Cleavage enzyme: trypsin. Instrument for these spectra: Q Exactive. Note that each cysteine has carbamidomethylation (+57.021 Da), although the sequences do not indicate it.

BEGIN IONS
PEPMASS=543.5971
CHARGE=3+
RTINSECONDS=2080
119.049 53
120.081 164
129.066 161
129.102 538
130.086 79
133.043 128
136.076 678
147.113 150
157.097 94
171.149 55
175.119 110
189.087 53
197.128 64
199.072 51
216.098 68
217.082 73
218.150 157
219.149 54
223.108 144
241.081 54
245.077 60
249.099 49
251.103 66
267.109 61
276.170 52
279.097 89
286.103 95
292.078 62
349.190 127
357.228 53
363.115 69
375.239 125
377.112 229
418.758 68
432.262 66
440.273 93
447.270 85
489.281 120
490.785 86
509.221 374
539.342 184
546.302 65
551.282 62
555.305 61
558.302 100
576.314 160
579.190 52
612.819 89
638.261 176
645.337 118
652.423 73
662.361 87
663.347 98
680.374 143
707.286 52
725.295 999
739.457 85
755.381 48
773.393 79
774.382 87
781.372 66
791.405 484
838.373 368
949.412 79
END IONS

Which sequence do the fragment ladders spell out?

A precursor at m/z 543.5971 with charge 3+ means a neutral mass of 1627.769 Da.

y series from the C-terminal end, starting value H2O + H+ (19.018):
y1 147.113: +128.095 = K
y2 218.150: +71.037 = A
y3 349.190: +131.040 = M
y4 509.221: +160.031 = C(+57.02)
y5 638.261: +129.040 = E
y6 725.295: +87.034 = S
y7 838.373: +113.078 = L/I
The gap from the last y ion to the whole peptide (MH+) is 790.40, which corresponds to residues not identified by this step

Take a proton (1.007) as the start and read the b series from the N-terminus:
b2 276.170: +275.163 = perhaps F + K (order unknown)
b3 375.239: +99.069 = V
b4 432.262: +57.023 = G
b5 489.281: +57.019 = G
b6 576.314: +87.033 = S
b7 663.347: +87.033 = S
b8 791.405: +128.058 = Q

From these steps alone: <275.163>VGGSSQLSECMAK. Any L could be I.

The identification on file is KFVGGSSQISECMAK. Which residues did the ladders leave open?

The gap of 275.163 is KF, calculated 275.163.
Peptide mass: 1627.770 Da (calculated).

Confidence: confident, 99%
Fragment assignments: imm(F) = 120.081, y1-H2O = 129.102, y1-NH3 = 130.086, imm(C(cam)) = 133.043, y1 = 147.113, VG internal = 157.097, SE-CO internal = 189.087, SE-H2O internal = 199.072, SQ internal = 216.098, SE internal = 217.082, y2 = 218.150, b2 = 276.170, CM internal = 292.078, y3 = 349.190, b3-H2O = 357.228, CMA internal = 363.115, b3 = 375.239, SEC internal = 377.112, b4 = 432.262, b5 = 489.281, y4 = 509.221, b6-H2O = 558.302, b6 = 576.314, y5 = 638.261, b7-H2O = 645.337, b7 = 663.347, y6-H2O = 707.286, y6 = 725.295, b8-H2O = 773.393, b8-NH3 = 774.382, b8 = 791.405, y7 = 838.373, y8-NH3 = 949.412